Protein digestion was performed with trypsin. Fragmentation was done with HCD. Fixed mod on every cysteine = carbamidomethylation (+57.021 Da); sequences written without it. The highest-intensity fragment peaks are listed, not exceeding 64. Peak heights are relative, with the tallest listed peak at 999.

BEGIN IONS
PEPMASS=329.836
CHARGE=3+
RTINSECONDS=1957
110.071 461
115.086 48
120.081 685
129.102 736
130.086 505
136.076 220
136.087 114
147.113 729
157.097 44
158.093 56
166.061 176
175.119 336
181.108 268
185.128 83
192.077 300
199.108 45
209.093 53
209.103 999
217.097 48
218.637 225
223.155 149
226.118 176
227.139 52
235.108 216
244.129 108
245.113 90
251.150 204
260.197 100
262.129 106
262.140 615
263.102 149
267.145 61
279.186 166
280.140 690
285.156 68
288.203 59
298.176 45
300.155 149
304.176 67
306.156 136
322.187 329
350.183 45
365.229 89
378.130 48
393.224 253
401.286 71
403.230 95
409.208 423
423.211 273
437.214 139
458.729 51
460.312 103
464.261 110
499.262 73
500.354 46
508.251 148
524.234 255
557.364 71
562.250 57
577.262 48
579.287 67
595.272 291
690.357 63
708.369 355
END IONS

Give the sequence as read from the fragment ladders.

Neutral precursor mass: 986.486 Da, from m/z 329.836 at charge 3+.

For the y series, read from the C-terminus and start from water plus a proton (19.018):
y1 147.113: +128.095 = K
y2 262.140: +115.027 = D
y3 409.208: +147.068 = F
y4 524.234: +115.026 = D
y5 595.272: +71.038 = A
How far from the last y ion to MH+? 392.22 = a gap (residues unknown)

In the b series, reading runs from the N-terminus and begins at a proton (1.007):
b? 280.140: +279.133 = a gap (residues unknown)
b? 393.224: +113.084 = L/I
b? 464.261: +71.037 = A
b? 579.287: +115.026 = D
The gap from the last b ion to the whole peptide (MH+, less water) is 390.20, which corresponds to a gap (residues unknown)

What the steps support is (279.133 Da)LADFDK; they leave the rest open. Each L may be isoleucine.

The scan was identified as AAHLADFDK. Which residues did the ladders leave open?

279.133 = AAH (calculated 279.133)
Total: 986.482 Da calculated, 986.486 Da from the precursor.

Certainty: firm, 99%
Explained peaks: 147.113 is y1 | 262.140 is y2 | 409.208 is y3 | 524.234 is y4 | 595.272 is y5 | 423.211 is y7(2+) | 458.729 is y8(2+) | 306.156 is y8(3+) | 280.140 is b3 | 393.224 is b4 | 464.261 is b5 | 579.287 is b6 | 129.102 is y1-H2O | 130.086 is y1-NH3 | 244.129 is y2-H2O | 245.113 is y2-NH3 | 577.262 is y5-H2O | 262.129 is b3-H2O | 115.086 is a2 | 365.229 is a4 | 181.108 is int AH-CO | 185.128 is int LA | 209.103 is int AH | 223.155 is int HL-CO | 235.108 is int DF-CO | 251.150 is int HL | 263.102 is int DF | 300.155 is int LAD | 322.187 is int AHL | 378.130 is int DFD | 437.214 is int HLAD | 110.071 is H immonium | 120.081 is F immonium